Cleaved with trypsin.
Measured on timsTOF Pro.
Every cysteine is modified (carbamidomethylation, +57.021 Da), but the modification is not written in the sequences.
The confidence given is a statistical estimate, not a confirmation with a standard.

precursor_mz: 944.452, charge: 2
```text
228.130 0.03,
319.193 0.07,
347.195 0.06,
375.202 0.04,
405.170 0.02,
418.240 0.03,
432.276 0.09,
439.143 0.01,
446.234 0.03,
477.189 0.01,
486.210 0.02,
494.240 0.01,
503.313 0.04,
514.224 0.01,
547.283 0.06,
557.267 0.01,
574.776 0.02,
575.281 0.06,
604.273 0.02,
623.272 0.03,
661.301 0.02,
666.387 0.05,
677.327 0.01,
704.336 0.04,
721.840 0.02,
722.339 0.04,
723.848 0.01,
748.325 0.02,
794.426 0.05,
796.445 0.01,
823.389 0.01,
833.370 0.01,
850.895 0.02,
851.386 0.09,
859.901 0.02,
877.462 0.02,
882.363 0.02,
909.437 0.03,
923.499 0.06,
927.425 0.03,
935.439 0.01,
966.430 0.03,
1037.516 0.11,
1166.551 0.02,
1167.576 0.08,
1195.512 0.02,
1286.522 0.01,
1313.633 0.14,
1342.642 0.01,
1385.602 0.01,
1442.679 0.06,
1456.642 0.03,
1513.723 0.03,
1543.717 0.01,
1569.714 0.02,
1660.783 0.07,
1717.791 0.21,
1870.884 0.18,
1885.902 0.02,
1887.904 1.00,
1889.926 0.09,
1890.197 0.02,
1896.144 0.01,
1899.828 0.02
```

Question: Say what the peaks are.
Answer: 319.193 [y3], 432.276 [y4], 503.313 [y5], 666.387 [y6], 794.426 [y7], 923.499 [y8], 1037.516 [y9], 1166.551 [y10], 1313.633 [y11], 1442.679 [y12], 721.840 [y12 2+], 1513.723 [y13], 1660.783 [y14], 1717.791 [y15], 228.130 [b3], 375.202 [b4], 446.234 [b5], 575.281 [b6], 722.339 [b7], 851.386 [b8], 1385.602 [b12], 1456.642 [b13], 1569.714 [b14], 574.776 [y10-H2O 2+], 850.895 [y15-NH3 2+], 557.267 [b6-H2O], 704.336 [b7-H2O], 833.370 [b8-H2O], 418.240 [a5], 547.283 [a6], 823.389 [a8], 935.439 [parent-H2O 2+], 1887.904 [parent]

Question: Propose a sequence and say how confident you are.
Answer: AVGFAEFENEQYAITAK
How sure: 0.99

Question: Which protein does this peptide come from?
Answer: RRM domain-containing protein (PDIGIT_LOCUS5572, A0A9W4UCN5), residues 266 to 282.

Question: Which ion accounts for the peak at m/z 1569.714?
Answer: The annotation at m/z 1569.714 is b14, which stands for the first 14 residues (AVGFAEFENEQYAI), charge 1+.

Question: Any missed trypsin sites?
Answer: No site was missed.

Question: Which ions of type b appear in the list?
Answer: b3, b4, b5, b6, b7, b8, b12, b13 and b14.